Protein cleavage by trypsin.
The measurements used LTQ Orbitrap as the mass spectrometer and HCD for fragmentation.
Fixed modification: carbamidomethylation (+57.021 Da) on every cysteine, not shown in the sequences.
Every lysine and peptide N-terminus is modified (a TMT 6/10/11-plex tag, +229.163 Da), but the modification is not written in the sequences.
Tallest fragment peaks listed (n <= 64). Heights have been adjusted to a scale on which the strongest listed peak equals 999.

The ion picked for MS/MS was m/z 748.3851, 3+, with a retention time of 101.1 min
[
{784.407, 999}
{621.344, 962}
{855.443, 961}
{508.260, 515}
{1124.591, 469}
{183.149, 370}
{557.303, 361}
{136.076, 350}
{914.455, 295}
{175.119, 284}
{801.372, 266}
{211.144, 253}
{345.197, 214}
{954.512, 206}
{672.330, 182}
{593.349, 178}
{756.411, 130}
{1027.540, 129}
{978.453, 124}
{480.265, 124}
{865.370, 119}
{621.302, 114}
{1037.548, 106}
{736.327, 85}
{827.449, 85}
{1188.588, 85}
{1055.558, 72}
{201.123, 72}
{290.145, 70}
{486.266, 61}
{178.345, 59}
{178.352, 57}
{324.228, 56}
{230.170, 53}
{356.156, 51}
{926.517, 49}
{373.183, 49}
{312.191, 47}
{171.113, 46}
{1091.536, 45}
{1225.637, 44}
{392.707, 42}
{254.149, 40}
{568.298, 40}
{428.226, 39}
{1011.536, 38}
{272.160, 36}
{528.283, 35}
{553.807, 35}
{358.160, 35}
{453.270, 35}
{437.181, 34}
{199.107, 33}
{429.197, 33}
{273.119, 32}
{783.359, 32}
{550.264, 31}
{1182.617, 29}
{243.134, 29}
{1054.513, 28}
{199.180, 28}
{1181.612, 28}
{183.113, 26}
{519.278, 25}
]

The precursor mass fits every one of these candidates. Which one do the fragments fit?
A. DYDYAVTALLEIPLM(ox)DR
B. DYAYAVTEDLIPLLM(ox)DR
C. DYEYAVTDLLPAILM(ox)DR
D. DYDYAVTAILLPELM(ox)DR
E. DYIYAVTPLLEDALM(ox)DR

Best fit: E

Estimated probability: 99%
Fragment ions: 175.119 = y1, 290.145 = y2, 437.181 = y3, 550.264 = y4, 621.302 = y5, 736.327 = y6, 865.370 = y7, 978.453 = y8, 1091.536 = y9, 1188.588 = y10, 345.197 = b1, 508.260 = b2, 621.344 = b3, 784.407 = b4, 855.443 = b5, 954.512 = b6, 1055.558 = b7, 273.119 = y2-NH3, 373.183 = y3-CH4SO, 486.266 = y4-CH4SO, 557.303 = y5-CH4SO, 672.330 = y6-CH4SO, 801.372 = y7-CH4SO, 914.455 = y8-CH4SO, 1027.540 = y9-CH4SO, 1124.591 = y10-CH4SO, 1225.637 = y11-CH4SO, 1037.548 = b7-H2O, 480.265 = a2, 593.349 = a3, 756.411 = a4, 827.449 = a5, 926.517 = a6, 171.113 = internal AV, 183.113 = internal VT-H2O, 183.149 = internal PL-CO, 199.107 = internal TP, 201.123 = internal VT, 211.144 = internal PL, 243.134 = internal LE, 254.149 = internal AVT-H2O, 272.160 = internal AVT, 312.191 = internal TPL, 324.228 = internal PLL, 358.160 = internal LED, 429.197 = internal LEDA, 453.270 = internal PLLE, 568.298 = internal PLLED, 136.076 = imm. Y, 230.170 = cleaved tag